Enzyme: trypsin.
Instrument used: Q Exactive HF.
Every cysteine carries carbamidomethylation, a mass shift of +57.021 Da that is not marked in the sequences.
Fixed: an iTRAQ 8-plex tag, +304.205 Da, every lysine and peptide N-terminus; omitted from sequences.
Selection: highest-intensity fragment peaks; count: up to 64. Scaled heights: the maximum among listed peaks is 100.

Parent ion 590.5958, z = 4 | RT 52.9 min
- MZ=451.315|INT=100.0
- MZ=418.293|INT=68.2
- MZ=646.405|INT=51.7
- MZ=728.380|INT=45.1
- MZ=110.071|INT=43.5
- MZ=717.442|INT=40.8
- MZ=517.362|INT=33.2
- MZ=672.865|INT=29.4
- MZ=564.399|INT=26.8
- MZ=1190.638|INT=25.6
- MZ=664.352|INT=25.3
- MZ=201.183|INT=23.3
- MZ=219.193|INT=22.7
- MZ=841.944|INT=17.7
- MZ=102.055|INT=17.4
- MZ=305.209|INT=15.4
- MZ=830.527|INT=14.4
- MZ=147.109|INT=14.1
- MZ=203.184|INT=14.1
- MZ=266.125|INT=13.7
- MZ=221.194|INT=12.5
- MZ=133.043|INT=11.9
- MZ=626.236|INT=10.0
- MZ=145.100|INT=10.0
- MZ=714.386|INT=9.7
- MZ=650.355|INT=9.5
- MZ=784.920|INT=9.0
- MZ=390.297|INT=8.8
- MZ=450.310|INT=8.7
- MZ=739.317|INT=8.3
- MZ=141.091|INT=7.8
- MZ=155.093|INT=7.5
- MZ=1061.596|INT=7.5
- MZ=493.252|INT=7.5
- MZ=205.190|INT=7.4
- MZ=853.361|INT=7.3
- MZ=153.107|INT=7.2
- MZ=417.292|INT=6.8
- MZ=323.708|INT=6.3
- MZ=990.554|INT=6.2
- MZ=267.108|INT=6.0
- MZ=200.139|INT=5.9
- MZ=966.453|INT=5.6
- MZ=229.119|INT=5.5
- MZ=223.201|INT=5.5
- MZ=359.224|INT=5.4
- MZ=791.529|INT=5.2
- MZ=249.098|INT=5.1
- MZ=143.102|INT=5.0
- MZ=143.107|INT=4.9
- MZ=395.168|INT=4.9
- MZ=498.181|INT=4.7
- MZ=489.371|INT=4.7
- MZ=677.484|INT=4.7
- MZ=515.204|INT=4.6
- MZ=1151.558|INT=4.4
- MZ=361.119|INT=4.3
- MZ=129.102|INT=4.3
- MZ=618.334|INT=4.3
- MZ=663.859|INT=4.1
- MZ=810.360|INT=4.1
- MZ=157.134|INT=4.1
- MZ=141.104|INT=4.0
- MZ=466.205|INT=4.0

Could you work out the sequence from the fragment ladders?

For the precursor at m/z 590.5958 in charge state 4+, the neutral mass is 2358.354 Da.

y ladder (C-terminus first), start = water + proton (19.018):
y1 451.315: +432.297 = K(+304.21)
y2 564.399: +113.084 = L/I
y3 677.484: +113.085 = L/I
y4 791.529: +114.045 = N
Gap between the last y ion and the whole peptide (MH+): 1567.83 = residues left unassigned

Reading the b ions from the N-terminus, with a proton (1.007) as the start:
b1 418.293: +417.286 = L/I with the terminal +304.21
b2 517.362: +99.069 = V
b3 646.405: +129.043 = E
b4 717.442: +71.037 = A
b5 830.527: +113.085 = L/I
b6 990.554: +160.027 = C(+57.02)
b7 1061.596: +71.042 = A
b8 1190.638: +129.042 = E

Given the precursor mass, the b ion at 1190.638 and the y ion at 791.529 break bonds that are 378.20 apart: residues left unassigned

Sequence with mass gaps: LVEALCAE<gap 378.20>NLLK. I and L are not distinguished.

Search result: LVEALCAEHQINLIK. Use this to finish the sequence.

- HQI: calculated 378.202, observed 378.20
Whole peptide: calculated 2358.355 Da, measured 2358.354.

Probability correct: 99%
Marked peaks:
451.315 y1 +K
564.399 y2 +I
677.484 y3 +L
791.529 y4 +N
418.293 b1 +L
517.362 b2 +V
646.405 b3 +E
717.442 b4 +A
830.527 b5 +L
990.554 b6 +C
1061.596 b7 +A
1190.638 b8 +E
664.352 b9++ +H
728.380 b10++ +Q
784.920 b11++ +I
841.944 b12++ +N
390.297 a1
489.371 a2
229.119 int VE
249.098 int EH-H2O
266.125 int HQ
267.108 int EH
361.119 int CAE
395.168 int EHQ
466.205 int AEHQ
493.252 int HQIN
102.055 E immonium
110.071 H immonium
133.043 C(cam) immonium
305.209 whole tag